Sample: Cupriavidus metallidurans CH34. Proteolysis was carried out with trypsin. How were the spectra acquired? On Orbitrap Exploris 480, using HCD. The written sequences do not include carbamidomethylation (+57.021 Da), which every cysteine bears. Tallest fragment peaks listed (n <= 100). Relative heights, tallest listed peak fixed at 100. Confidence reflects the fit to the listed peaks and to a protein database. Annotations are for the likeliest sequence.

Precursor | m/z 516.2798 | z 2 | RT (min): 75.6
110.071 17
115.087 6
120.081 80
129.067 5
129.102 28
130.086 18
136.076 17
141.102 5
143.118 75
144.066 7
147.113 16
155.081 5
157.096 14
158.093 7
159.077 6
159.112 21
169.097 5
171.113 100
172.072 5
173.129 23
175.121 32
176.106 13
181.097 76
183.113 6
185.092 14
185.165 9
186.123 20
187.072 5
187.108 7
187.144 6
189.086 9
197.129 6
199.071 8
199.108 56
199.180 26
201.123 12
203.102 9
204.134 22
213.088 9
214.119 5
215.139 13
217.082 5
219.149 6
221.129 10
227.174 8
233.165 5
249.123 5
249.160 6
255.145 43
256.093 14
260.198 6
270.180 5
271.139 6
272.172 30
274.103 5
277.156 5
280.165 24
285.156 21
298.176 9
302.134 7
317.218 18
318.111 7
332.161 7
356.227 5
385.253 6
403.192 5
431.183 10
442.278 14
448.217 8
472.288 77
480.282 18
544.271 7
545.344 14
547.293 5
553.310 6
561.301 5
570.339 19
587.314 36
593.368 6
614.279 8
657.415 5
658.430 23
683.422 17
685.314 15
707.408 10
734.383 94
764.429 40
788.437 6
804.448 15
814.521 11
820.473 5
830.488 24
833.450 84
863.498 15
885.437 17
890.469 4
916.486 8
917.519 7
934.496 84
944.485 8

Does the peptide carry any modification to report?
No, there is none to report.

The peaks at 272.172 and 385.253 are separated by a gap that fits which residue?
Gap: 113.081 | Match: leucine or isoleucine (L/I) | Residue mass: 113.084

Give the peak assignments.
m/z 175.121: y1 +R
m/z 272.172: y2 +P
m/z 385.253: y3 +L
m/z 472.288: y4 +S
m/z 587.314: y5 +D
m/z 734.383: y6 +F
m/z 833.450: y7 +V
m/z 934.496: y8 +T
m/z 199.108: b2 +PT
m/z 298.176: b3 +V
m/z 158.093: y1-NH3
m/z 255.145: y2-NH3
m/z 285.156: y5-H2O^2
m/z 916.486: y8-H2O
m/z 181.097: b2-H2O
m/z 280.165: b3-H2O
m/z 171.113: a2
m/z 270.180: a3
m/z 173.129: internal TV-CO
m/z 183.113: internal TV-H2O
m/z 201.123: internal TV
m/z 120.081: imm(F)

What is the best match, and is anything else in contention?
PTVFDSLPR
Match probability: 0.99
Runners-up: n/a